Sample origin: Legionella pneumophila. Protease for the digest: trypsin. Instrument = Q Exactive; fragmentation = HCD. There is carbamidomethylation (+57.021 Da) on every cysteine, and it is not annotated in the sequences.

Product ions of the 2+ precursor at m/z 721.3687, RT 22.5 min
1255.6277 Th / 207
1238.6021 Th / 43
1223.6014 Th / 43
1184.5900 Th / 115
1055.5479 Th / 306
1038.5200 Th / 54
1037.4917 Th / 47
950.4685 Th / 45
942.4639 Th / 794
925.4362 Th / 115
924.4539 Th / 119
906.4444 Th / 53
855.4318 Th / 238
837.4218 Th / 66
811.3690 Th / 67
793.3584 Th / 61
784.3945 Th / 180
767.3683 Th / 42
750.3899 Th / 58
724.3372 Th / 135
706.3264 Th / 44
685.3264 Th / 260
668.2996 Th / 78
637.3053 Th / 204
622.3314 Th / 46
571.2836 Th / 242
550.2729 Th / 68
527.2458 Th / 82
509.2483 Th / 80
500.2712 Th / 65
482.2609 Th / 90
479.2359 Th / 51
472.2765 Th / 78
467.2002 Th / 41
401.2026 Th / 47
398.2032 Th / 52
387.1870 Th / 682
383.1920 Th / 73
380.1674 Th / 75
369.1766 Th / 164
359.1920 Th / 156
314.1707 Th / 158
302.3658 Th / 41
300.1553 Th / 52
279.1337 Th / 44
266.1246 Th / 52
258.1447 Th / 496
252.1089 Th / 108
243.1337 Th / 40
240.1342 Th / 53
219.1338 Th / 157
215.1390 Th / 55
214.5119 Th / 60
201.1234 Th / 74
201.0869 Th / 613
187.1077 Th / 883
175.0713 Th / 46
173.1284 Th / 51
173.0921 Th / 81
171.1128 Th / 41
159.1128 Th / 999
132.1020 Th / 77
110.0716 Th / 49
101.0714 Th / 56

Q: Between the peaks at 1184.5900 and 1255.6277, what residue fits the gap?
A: Spacing 71.0377 -> alanine (A), residue mass 71.0371.

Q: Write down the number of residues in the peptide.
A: 14 residues in total.

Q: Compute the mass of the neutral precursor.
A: Neutral mass = 2 × (m/z − 1.00728) = 1440.723 Da.

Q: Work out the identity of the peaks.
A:
132.10: y1
219.13: y2
571.28: y5
685.33: y6
784.39: y7
855.43: y8
942.46: y9
1055.55: y10
1184.59: y11
1255.63: y12
187.11: b2
258.14: b3
387.19: b4
500.27: b5
1223.60: b12
201.12: y2-H2O
668.30: y6-NH3
767.37: y7-NH3
837.42: y8-H2O
924.45: y9-H2O
925.44: y9-NH3
1038.52: y10-NH3
1238.60: y12-NH3
240.13: b3-H2O
369.18: b4-H2O
482.26: b5-H2O
159.11: a2
359.19: a4
472.28: a5
171.11: internal VA
173.09: internal AE-CO
175.07: internal SS
201.09: internal AE
215.14: internal EI-CO
243.13: internal EI
252.11: internal NH
266.12: internal HQ
300.16: internal VAE
314.17: internal AEI
380.17: internal NHQ
401.20: internal AEIS
467.20: internal NHQS
479.24: internal VNHQ
101.07: Q immonium
110.07: H immonium

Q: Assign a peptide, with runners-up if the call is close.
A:
- SVAEISAVNHQSSL (prob. 99%)